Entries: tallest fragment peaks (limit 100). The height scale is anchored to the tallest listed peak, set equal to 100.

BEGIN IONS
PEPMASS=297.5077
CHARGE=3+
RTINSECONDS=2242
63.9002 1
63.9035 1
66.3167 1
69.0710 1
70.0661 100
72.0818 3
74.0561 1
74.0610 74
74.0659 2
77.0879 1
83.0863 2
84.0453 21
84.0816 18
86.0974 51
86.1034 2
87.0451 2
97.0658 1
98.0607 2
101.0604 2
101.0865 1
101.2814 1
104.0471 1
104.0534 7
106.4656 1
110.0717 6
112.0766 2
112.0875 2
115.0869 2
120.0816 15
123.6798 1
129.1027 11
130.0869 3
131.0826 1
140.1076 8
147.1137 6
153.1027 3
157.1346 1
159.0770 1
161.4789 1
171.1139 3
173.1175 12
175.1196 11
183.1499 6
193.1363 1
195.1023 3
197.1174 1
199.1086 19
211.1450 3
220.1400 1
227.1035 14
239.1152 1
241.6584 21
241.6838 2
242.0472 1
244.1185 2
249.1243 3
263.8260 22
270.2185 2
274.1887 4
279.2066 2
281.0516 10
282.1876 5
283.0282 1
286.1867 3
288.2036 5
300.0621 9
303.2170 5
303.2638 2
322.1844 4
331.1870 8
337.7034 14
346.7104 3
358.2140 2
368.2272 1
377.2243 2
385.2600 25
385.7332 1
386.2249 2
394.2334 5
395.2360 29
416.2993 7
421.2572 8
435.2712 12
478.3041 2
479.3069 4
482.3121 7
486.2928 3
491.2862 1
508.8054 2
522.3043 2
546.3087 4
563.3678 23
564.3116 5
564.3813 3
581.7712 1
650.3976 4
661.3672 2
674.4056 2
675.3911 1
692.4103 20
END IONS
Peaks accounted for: y1+ (147.1137), y1++ (74.0610), y2+ (303.2170), y3+ (416.2993), y4+ (563.3678), y4++ (282.1876), y5+ (692.4103), y5++ (346.7104), y6++ (395.2360), y6+++ (263.8260), b2+ (199.1086), y1-H2O+ (129.1027), y1-NH3+ (130.0869), y2-NH3+ (286.1867), y5-H2O+ (674.4056), y5-NH3+ (675.3911), y5-H2O++ (337.7034), a2+ (171.1139), internal-PE (227.1035), internal-EFLR (546.3087), immonium P (70.0661), immonium E-H2O (84.0453), immonium K-NH3 (84.0816), immonium L/I (86.0974), immonium R-NH3 (112.0875), immonium F (120.0816)
Top candidate: TPEFLRK
How sure: 99%
Other contenders: none
Modified residues: none
Chemical formula: C41H67N11O11
Mass error: -1.0 ppm
Explained intensity: 63%
Bond coverage: 6 of 6
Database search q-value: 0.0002
Protein's organism: Homo sapiens
Observed mass: 889.501 Da

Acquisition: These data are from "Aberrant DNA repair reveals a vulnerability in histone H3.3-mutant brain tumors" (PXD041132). Source organism: Homo sapiens. Experimental condition: strain: U2OS; material: cells (histone gel bands from total extract). The digestion used trypsin. Which instrument and fragmentation? Q Exactive HF and HCD.